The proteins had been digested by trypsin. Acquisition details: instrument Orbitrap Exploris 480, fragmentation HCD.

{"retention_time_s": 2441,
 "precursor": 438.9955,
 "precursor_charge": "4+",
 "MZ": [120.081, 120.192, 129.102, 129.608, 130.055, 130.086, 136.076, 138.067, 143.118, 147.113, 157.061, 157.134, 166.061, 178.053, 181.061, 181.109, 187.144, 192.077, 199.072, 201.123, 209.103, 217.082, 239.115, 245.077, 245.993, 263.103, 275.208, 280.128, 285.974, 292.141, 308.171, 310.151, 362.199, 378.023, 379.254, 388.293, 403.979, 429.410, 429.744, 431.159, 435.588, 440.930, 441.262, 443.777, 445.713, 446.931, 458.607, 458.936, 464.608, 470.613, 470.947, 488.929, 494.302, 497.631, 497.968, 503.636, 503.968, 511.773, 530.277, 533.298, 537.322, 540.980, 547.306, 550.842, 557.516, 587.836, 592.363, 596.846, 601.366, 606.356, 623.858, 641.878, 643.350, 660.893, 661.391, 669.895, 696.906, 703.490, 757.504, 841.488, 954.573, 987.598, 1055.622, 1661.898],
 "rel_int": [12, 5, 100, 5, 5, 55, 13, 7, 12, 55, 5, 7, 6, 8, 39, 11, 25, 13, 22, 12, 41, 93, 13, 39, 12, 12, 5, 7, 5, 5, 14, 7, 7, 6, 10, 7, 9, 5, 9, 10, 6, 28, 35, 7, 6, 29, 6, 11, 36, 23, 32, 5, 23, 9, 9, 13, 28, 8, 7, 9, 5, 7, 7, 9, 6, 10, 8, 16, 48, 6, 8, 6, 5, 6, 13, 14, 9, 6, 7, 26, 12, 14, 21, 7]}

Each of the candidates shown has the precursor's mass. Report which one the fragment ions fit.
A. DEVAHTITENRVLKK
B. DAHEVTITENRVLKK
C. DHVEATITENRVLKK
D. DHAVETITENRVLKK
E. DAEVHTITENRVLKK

A
Matching b and y ions: 15 for A, 10 for B, 10 for C, 10 for D and 12 for E.

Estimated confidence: confident, 99%
Labelled peaks: 129.10 -> y(1)-H2O, 130.09 -> y(1)-NH3, 147.11 -> y(1), 217.08 -> a(2), 245.08 -> b(2), 275.21 -> y(2), 292.14 -> internal-AHT-H2O, 308.17 -> internal-VAH, 310.15 -> internal-AHT, 379.25 -> y(6)^2, 388.29 -> y(3), 443.78 -> y(7)^2, 446.93 -> y(11)^3, 470.61 -> y(12)^3, 470.95 -> y(12)^3+i, 494.30 -> y(8)^2, 503.64 -> y(13)^3, 550.84 -> y(9)^2, 592.36 -> y(10)-H2O^2, 601.37 -> y(10)^2, 660.89 -> y(11)-H2O^2, 669.90 -> y(11)^2, 696.91 -> y(12)-NH3^2, 757.50 -> y(6), 987.60 -> y(8)